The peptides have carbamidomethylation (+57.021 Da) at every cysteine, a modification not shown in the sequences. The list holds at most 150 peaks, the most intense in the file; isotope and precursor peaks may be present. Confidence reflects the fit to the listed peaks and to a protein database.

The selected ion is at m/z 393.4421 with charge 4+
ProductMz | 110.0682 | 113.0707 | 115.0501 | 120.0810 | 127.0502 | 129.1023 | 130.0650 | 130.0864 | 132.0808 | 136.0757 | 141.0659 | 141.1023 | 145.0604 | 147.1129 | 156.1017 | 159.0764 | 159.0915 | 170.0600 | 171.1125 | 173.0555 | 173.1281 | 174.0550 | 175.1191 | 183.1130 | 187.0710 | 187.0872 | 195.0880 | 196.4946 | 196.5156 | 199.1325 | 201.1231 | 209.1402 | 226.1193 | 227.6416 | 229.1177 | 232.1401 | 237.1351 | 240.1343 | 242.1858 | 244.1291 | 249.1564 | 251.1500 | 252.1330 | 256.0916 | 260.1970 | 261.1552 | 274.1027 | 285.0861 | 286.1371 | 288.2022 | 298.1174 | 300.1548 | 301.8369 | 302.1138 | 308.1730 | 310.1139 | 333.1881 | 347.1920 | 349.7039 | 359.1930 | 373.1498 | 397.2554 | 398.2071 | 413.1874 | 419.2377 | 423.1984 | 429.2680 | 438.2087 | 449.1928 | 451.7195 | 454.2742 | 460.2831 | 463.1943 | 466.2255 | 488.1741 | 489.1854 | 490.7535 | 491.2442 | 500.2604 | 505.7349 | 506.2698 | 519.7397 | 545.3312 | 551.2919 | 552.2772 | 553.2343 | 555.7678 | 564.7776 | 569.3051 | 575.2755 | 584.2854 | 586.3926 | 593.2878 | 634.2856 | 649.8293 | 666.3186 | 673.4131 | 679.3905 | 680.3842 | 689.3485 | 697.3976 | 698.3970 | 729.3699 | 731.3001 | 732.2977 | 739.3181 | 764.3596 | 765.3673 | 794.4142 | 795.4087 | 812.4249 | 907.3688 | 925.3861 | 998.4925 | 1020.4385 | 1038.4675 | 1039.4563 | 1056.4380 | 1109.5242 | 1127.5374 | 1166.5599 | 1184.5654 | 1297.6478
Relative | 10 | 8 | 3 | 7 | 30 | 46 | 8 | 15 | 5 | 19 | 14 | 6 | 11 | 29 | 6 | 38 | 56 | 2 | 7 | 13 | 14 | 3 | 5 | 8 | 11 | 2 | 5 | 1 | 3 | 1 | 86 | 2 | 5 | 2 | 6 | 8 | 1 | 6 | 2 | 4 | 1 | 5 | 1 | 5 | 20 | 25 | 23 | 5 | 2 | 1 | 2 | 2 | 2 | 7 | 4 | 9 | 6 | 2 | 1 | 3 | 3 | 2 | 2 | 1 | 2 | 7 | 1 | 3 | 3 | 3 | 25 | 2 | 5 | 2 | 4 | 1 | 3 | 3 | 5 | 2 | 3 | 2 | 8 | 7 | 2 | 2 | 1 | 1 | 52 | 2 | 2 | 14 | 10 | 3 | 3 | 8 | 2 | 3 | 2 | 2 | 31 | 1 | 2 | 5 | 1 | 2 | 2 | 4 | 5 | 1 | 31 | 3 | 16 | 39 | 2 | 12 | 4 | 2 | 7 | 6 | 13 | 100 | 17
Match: TGDIGEWDKN(+0.98)GHLK
Posterior probability: 99%
Chemical formula: C68H103N19O24
Error: -1.9 ppm
Bond coverage: 12 of 13
Source protein: AMP-dependent synthetase/ligase domain-containing protein (SMACR_01764, A0A8S9A0U6)
Residues: 546-559
Organism: Sordaria macrospora
Stretches of unproven order: T1-G2
Identified fragments: y1 (147.1129), y2 (260.1970), y3 (397.2554), y3^2 (199.1325), y4 (454.2742), y4^2 (227.6416), y5 (569.3051), y6 (697.3976), y7 (812.4249), y8 (998.4925), y9 (1127.5374), y10 (1184.5654), y11 (1297.6478), b2 (159.0764), b3 (274.1027), y1-H2O (129.1023), y1-NH3 (130.0864), y2-H2O (242.1858), y5-NH3 (552.2772), y7-H2O (794.4142), y7-NH3^2 (398.2071), y8-H2O^2 (490.7535), y8-NH3^2 (491.2442), y9-H2O (1109.5242), y9-NH3^2 (555.7678), y10-H2O (1166.5599), b2-H2O (141.0659), b3-H2O (256.0916), internal-GD-CO (145.0604), internal-IG (171.1125), internal-GD (173.0555), internal-GE (187.0710), internal-GH (195.0880), internal-DI-CO (201.1231), internal-DI (229.1177), internal-DK (244.1291), internal-HL (251.1500), internal-GDI (286.1371), internal-IGE (300.1548), internal-WD (302.1138), internal-GHL (308.1730), internal-N(+0.98)GH (310.1139), internal-GEW (373.1498), internal-N(+0.98)GHL (423.1984), internal-KN(+0.98)GH (438.2087), internal-GEWD (488.1741), imm. H (110.0682), imm. W (159.0915), y6+i (698.3970)

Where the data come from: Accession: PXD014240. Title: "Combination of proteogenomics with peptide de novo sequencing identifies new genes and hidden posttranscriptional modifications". Organism: Sordaria macrospora. Experimental condition: strain: R19027 (wild type); genotype: wild type; genome: PRJNA391581; material: mycelium; time: 7 days; medium: BMM liquid medium; method: trypsin digestion, pH 8. The proteins had been digested by trypsin.